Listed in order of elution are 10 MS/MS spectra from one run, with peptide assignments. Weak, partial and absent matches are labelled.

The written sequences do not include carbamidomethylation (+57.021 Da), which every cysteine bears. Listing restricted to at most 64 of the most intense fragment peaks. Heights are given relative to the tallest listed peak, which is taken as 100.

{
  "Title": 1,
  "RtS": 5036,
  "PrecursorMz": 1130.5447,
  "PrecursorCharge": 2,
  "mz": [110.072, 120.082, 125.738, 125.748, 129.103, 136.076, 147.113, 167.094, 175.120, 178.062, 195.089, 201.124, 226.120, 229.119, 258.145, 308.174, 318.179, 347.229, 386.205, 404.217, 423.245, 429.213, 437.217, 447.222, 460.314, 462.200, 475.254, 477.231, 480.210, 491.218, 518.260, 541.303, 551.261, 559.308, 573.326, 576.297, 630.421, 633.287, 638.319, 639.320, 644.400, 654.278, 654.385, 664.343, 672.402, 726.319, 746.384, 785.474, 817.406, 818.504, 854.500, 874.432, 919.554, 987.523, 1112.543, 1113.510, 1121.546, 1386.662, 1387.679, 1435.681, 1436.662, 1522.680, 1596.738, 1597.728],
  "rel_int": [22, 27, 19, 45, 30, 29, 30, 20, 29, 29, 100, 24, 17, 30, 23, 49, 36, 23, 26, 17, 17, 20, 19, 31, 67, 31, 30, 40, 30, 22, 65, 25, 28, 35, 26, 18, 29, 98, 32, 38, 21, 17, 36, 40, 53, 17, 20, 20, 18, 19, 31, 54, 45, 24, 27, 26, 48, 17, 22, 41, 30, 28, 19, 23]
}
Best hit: GHLENISNNYMIGAIN(deam)AENGK (prob. 99%)
Modified residues: deamidation on N16
Source protein: Aconitate hydratase, mitochondrial (ACO1, P82611)
Protein positions: 606-626
Species: Candida albicans
Precursor neutral mass: 2259.075 Da
Order taken from the database: G1-H2, S7-M11, A14-I15, N19-G20
Fragment matches: {"110.072": "immonium H", "129.103": "y1-H2O", "136.076": "immonium Y", "147.113": "y1", "167.094": "a2", "195.089": "b2", "308.174": "b3", "318.179": "y3", "429.213": "y4-H2O", "437.217": "b4", "447.222": "y4", "518.260": "y5", "551.261": "b5", "633.287": "y6", "664.343": "b6", "817.406": "y8", "874.432": "y9", "987.523": "y10", "1121.546": "precursor-H2O++", "1386.662": "b12", "1596.738": "y15", "1597.728": "y15 13C"}

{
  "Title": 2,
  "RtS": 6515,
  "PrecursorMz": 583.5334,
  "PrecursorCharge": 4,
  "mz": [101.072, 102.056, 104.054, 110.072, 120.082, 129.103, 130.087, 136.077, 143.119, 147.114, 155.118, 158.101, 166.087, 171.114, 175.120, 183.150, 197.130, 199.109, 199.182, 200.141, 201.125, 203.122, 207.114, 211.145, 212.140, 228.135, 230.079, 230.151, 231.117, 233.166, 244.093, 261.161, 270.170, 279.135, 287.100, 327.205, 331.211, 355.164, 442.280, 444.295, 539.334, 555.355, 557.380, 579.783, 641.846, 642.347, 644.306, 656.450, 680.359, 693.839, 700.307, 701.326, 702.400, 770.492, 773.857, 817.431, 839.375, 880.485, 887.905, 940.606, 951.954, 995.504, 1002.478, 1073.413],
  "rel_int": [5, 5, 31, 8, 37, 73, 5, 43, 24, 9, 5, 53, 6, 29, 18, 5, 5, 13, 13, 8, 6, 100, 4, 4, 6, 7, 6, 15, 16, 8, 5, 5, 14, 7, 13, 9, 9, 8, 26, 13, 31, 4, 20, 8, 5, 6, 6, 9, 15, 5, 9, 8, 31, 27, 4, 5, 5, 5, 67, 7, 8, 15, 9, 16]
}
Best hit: MVPTKPMCVEAFTDYPPLGR, carrying a sodium ion in place of a proton (+21.982 Da) at an undetermined site (prob. 90%)
Source protein: Elongation factor 1-alpha 1 (TEF1, P0CY35)
Protein positions: 402-421
Species: Candida albicans
Precursor neutral mass: 2330.104 Da
Fragment matches: {"104.054": "immonium M", "120.082": "immonium F", "136.077": "immonium Y", "143.119": "internal LG-CO", "171.114": "internal LG", "175.120": "y1", "183.150": "internal PL-CO", "197.130": "internal VP", "199.109": "internal PT", "203.122": "a2", "211.145": "internal PL", "212.140": "internal TK-H2O", "230.151": "internal TK", "231.117": "b2", "270.170": "y5++", "327.205": "internal PTK", "442.280": "y4", "539.334": "y5", "644.306": "y11++", "693.839": "y12++", "702.400": "y6", "773.857": "y13++", "817.431": "y7", "839.375": "y14++", "887.905": "y15++", "951.954": "y16++", "1002.478": "y17++"}

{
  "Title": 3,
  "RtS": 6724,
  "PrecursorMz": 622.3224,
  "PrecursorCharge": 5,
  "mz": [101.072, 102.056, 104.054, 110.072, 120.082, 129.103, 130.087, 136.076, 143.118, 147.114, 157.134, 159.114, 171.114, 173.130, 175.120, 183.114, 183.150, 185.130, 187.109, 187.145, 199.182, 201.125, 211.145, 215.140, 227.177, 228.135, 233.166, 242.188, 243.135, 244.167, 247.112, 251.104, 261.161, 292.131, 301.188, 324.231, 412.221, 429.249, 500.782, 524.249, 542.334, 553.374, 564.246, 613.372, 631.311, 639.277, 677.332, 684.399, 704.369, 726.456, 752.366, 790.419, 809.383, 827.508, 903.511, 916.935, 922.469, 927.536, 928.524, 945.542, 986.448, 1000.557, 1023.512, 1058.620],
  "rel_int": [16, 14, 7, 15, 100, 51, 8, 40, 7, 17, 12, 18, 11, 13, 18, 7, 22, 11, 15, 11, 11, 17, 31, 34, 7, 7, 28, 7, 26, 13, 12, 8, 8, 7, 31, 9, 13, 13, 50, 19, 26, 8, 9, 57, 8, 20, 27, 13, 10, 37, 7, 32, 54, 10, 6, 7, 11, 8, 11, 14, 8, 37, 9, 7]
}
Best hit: FIKDEASQFNSVNHNTFEGTLLAIQGPK with an M+2 precursor (prob. 90%)
Modified residues: none
Source protein: Aminomethyltransferase (GCV1, A0A1D8PPW9)
Protein positions: 139-166
Species: Candida albicans
Precursor neutral mass: 3106.576 Da (M+2 peak)
Order taken from the database: F1-I2, K3-A6, S7-H14, N15-T16, F17-L21
Fragment matches: {"101.072": "immonium Q", "102.056": "immonium E", "110.072": "immonium H", "120.082": "immonium F", "129.103": "y1-H2O", "130.087": "y1-NH3", "147.114": "y1", "233.166": "a2", "244.167": "y2", "261.161": "b2", "301.188": "y3", "412.221": "y4-NH3", "429.249": "y4", "542.334": "y5", "613.372": "y6", "704.369": "b6", "726.456": "y7", "809.383": "b14++", "916.935": "b16++"}

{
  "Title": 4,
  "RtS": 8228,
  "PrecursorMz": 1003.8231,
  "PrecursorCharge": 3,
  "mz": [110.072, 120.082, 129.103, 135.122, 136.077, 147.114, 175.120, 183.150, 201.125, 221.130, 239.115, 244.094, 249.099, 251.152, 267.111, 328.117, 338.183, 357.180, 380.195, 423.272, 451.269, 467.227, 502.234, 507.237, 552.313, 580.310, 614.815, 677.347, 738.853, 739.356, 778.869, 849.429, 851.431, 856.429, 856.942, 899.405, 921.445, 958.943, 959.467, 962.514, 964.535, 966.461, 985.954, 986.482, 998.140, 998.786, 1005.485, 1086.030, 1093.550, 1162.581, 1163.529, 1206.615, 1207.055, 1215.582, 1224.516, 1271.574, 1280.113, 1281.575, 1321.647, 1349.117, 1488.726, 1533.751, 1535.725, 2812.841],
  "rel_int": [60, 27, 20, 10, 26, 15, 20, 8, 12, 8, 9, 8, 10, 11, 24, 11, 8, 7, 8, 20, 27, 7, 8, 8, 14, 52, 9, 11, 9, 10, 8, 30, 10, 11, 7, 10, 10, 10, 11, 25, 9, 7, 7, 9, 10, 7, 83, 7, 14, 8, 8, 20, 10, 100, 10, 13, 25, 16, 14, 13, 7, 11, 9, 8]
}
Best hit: LSLHEPYTVEGVEPDDLMLTACLAASR, carrying a sodium ion in place of a proton (+21.982 Da) at an undetermined site (prob. 40%)
Precursor neutral mass: 3008.447 Da
Fragment matches: {"110.072": "immonium H", "136.077": "immonium Y", "175.120": "y1", "201.125": "b2", "239.115": "internal HE-CO", "249.099": "internal HE-H2O", "251.152": "internal LH", "267.111": "internal HE", "328.117": "internal PDD", "338.183": "internal SLH", "380.195": "internal LHE", "423.272": "a4", "451.269": "b4", "467.227": "internal SLHE", "580.310": "b5", "677.347": "y6", "738.853": "b13++", "739.356": "b13++ 13C", "849.429": "y8", "958.943": "b17++", "962.514": "y9", "998.140": "precursor-NH3+++", "1093.550": "y10", "1206.615": "y11", "1207.055": "y22-NH3++", "1215.582": "y22++", "1271.574": "y23-NH3++", "1280.113": "y23++", "1321.647": "y12", "1533.751": "y14"}

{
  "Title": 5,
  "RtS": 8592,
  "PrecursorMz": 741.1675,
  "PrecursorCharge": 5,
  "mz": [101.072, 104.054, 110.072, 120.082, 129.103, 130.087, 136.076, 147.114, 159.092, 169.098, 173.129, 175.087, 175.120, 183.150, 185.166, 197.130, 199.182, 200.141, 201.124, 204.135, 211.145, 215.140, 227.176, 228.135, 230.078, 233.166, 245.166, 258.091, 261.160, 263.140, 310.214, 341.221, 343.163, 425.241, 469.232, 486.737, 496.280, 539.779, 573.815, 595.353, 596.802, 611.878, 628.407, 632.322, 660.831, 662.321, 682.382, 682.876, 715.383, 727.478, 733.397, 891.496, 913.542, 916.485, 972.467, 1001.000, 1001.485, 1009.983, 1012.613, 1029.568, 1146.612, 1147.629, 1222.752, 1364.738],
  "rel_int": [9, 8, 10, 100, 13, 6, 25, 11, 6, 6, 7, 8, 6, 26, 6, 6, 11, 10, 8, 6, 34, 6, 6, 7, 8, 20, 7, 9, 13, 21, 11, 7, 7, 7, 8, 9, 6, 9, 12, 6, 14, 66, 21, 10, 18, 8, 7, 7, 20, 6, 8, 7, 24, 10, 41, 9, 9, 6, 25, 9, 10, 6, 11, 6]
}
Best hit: HDRPGLLSMANAGPNTNGSQFFITTVPCPWLDGK with an M+3 precursor (prob. 85%)
Modified residues: only the fixed ones
Precursor neutral mass: 3700.801 Da (M+3 peak)
Order taken from the database: H1-A10, P14-Q20, F21-V26, P27-C28, P29-D32
Fragment matches: {"101.072": "immonium Q", "104.054": "immonium M", "110.072": "immonium H", "120.082": "immonium F", "129.103": "y1-H2O", "130.087": "y1-NH3", "147.114": "y1", "159.092": "immonium W", "204.135": "y2", "486.737": "y8++", "539.779": "b10++", "596.802": "b11++", "632.322": "b12++", "660.831": "b13++", "715.383": "y6", "972.467": "y8", "1009.983": "b20++"}

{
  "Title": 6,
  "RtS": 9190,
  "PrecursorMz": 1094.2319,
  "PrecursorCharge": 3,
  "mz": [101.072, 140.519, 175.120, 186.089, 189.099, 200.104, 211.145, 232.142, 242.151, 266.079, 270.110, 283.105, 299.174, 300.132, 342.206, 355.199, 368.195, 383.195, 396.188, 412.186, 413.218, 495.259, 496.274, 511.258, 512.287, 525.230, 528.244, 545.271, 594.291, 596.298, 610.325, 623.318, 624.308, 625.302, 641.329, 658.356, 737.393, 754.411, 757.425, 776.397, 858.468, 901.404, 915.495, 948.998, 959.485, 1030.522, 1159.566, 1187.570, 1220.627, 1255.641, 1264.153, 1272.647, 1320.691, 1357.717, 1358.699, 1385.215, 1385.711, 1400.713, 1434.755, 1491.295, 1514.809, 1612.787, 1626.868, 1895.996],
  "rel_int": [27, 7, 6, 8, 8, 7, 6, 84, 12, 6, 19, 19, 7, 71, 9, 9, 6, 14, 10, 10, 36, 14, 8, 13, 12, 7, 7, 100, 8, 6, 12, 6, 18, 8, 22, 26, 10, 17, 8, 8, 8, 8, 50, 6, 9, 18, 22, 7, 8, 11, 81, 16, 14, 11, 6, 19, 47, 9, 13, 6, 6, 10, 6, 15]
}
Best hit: NGQLVEIPANEVVPGDILQLEDGTVIPTDGR with a sodium ion in place of a proton (+21.982 Da) (unlocalised) (prob. 90%)
Precursor neutral mass: 3279.674 Da
Fragment matches: {"101.072": "immonium Q", "175.120": "y1", "186.089": "internal GQ", "211.145": "internal IP", "232.142": "y2", "242.151": "internal QL", "266.079": "internal NE(na)", "270.110": "internal PGD", "283.105": "b3-NH3", "299.174": "internal GQL", "300.132": "b3", "342.206": "internal LVE", "383.195": "internal PGDI", "396.188": "b4-NH3", "413.218": "b4", "495.259": "b5-NH3", "512.287": "b5", "528.244": "y5-NH3", "545.271": "y5", "623.318": "b6-H2O", "624.308": "b6-NH3", "641.329": "b6", "658.356": "y6", "737.393": "b7-NH3", "754.411": "b7", "757.425": "y7", "858.468": "y8", "915.495": "y9", "1030.522": "y10", "1159.566": "y11", "1187.570": "b11", "1264.153": "y24++", "1272.647": "y12", "1320.691": "y25++", "1357.717": "a13", "1385.215": "y26++", "1385.711": "b13", "1400.713": "y13", "1434.755": "y27++", "1491.295": "y28++", "1626.868": "y15", "1895.996": "y18"}

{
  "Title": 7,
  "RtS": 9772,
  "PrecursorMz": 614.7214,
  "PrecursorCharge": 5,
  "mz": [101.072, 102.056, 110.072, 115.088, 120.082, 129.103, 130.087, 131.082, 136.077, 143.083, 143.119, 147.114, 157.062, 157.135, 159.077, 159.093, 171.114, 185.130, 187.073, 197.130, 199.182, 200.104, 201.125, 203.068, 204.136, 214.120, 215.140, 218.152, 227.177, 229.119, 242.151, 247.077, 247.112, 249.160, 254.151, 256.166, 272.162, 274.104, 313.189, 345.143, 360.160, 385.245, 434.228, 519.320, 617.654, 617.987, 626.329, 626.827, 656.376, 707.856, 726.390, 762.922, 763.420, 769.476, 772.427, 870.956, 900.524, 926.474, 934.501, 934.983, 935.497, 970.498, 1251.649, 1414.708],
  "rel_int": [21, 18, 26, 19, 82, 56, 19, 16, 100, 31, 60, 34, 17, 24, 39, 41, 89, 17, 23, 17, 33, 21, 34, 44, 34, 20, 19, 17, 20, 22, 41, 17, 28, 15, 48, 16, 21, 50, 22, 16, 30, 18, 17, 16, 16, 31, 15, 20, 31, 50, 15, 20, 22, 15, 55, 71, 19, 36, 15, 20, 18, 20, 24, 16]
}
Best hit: GTIIMDLLSDAAQSETWSHIKPQLTEGK (prob. 40%)
Precursor neutral mass: 3068.571 Da
Fragment matches: {"101.072": "immonium Q", "102.056": "immonium E", "110.072": "immonium H", "129.103": "y1-H2O", "130.087": "y1-NH3", "131.082": "a2", "147.114": "y1", "159.077": "b2", "159.093": "immonium W", "204.136": "y2", "254.151": "b3-H2O", "272.162": "b3", "274.104": "internal SDA", "345.143": "internal QSE", "360.160": "internal IMD", "385.245": "b4", "434.228": "y4", "726.390": "b7-H2O", "762.922": "y13++", "763.420": "y13++ 13C", "772.427": "y7", "870.956": "y15++", "900.524": "y8", "926.474": "y16-NH3++", "934.983": "y16++", "970.498": "y17++"}

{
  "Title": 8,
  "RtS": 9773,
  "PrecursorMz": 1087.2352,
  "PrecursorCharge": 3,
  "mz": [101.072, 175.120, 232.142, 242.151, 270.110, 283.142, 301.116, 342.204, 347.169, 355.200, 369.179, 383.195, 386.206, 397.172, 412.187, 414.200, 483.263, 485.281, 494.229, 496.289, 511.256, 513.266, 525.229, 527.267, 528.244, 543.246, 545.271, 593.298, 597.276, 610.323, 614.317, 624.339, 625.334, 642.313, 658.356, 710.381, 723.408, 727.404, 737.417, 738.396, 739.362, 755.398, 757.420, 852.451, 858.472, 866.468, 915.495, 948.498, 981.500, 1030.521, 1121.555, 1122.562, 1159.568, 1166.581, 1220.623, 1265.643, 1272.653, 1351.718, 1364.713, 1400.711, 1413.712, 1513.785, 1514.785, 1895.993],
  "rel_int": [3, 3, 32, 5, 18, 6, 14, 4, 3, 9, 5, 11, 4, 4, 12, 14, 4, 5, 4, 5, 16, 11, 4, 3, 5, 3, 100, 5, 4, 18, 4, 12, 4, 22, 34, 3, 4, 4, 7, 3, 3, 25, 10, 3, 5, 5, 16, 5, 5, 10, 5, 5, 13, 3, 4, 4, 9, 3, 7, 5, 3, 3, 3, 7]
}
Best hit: N(deam)GQLVEIPANEVVPGDILQLEDGTVIPTDGR (prob. 90%)
Modified residues: deamidation on N1
Precursor neutral mass: 3258.684 Da
Order taken from the database: N1-Q3, A9-E11, P14-I17, P27-T28
Fragment matches: {"101.072": "immonium Q", "175.120": "y1", "232.142": "y2", "242.151": "internal QL", "270.110": "internal PGD", "283.142": "internal PAN", "301.116": "b3", "342.204": "internal LVE", "347.169": "y3", "369.179": "internal VPGD", "383.195": "internal PGDI", "386.206": "a4", "397.172": "b4-NH3", "412.187": "internal PANE", "414.200": "b4", "511.256": "internal PANEV", "513.266": "b5", "528.244": "y5-NH3", "545.271": "y5", "610.323": "internal PANEVV", "614.317": "a6", "624.339": "internal PGDILQ", "642.313": "b6", "658.356": "y6", "727.404": "a7", "755.398": "b7", "757.420": "y7", "852.451": "b8", "858.472": "y8", "915.495": "y9", "948.498": "y18++", "1030.521": "y10", "1159.568": "y11", "1166.581": "b11", "1265.643": "b12", "1272.653": "y12", "1364.713": "b13", "1400.711": "y13", "1513.785": "y14", "1514.785": "y14 13C", "1895.993": "y18"}

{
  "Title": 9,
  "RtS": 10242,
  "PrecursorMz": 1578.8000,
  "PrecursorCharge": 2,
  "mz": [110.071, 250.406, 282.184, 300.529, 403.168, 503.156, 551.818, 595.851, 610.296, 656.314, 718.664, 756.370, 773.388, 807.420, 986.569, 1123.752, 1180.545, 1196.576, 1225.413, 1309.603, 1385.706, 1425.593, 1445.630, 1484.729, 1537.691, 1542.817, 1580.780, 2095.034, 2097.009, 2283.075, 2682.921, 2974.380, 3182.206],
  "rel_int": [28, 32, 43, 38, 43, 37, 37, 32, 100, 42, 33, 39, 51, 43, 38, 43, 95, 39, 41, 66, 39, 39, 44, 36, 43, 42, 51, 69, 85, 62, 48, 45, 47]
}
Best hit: VSIACELVTSPSILFLDEPTSGLDSYNAR with an M+2 precursor (prob. 90%)
Modified residues: only the fixed ones
Source protein: ATP-dependent permease (ADP1, A0A1D8PT53)
Protein positions: 536-564
Species: Candida albicans
Precursor neutral mass: 3155.585 Da (M+2 peak)
Order taken from the database: V1-S2, I3-L7, T9-S10, P11-F15, L16-D17, P19-D24, S25-R29
Fragment matches: {"282.184": "b3-H2O", "610.296": "y5", "773.388": "b7", "1180.545": "y11", "1309.603": "y12", "1484.729": "y27++", "1537.691": "y14", "2095.034": "y19", "2283.075": "y21"}

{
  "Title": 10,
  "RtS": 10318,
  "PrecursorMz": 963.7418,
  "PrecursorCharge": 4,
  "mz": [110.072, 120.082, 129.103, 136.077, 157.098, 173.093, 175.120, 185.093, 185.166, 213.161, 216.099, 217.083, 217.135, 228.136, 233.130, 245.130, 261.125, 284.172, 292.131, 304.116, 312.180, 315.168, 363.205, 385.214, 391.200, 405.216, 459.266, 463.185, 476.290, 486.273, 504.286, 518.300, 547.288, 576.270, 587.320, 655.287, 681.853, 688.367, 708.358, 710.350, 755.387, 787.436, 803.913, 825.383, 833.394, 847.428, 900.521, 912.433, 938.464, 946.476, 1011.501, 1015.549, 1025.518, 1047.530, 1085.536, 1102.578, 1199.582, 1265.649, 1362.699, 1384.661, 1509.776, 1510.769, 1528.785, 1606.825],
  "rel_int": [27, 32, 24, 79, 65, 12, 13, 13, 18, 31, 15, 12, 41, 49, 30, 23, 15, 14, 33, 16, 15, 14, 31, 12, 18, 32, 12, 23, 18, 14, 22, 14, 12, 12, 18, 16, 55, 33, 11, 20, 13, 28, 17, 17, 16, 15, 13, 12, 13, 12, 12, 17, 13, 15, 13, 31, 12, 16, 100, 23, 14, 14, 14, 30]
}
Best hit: VGAYLLSDMAHISGLVSAGVTDSPFPYSDIVTTTTHK with an M+1 precursor (prob. 99%)
Modified residues: none
Source protein: Serine hydroxymethyltransferase (SHM1, A0A1D8PRB3)
Protein positions: 234-270
Species: Candida albicans
Precursor neutral mass: 3850.938 Da (M+1 peak)
Order taken from the database: V1-G2, L6-D8, M9-G14, V16-D22, H36-K37
Fragment matches: {"110.072": "immonium H", "120.082": "immonium F", "129.103": "a2", "136.077": "immonium Y", "157.098": "b2", "185.093": "internal SP", "185.166": "internal LV-CO", "213.161": "internal LV", "216.099": "internal SAG", "217.083": "internal TD", "217.135": "internal PF-CO", "228.136": "b3", "233.130": "internal PY-CO", "245.130": "internal PF", "261.125": "internal PY", "284.172": "y2", "292.131": "internal GAY", "304.116": "internal TDS", "315.168": "internal VSAG", "363.205": "a4", "391.200": "b4", "405.216": "internal GAYL", "463.185": "internal PYSD", "476.290": "a5", "486.273": "y4", "504.286": "b5", "576.270": "internal PYSDI", "587.320": "y5", "681.853": "y12++", "688.367": "y6", "708.358": "b14++", "755.387": "y13++", "787.436": "y7", "803.913": "y14++", "847.428": "y15++", "900.521": "y8", "1011.501": "y29+++", "1015.549": "y9", "1102.578": "y10", "1265.649": "y11", "1362.699": "y12", "1509.776": "y13", "1510.769": "b15-H2O", "1528.785": "b15", "1606.825": "y14"}

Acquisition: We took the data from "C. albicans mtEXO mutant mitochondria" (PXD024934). The sample was obtained from Candida albicans. Sample conditions: material: isolated mitochondria; extract: FASP trypsin digest. The sample was digested using trypsin. Instrument: LTQ Orbitrap Elite, HCD.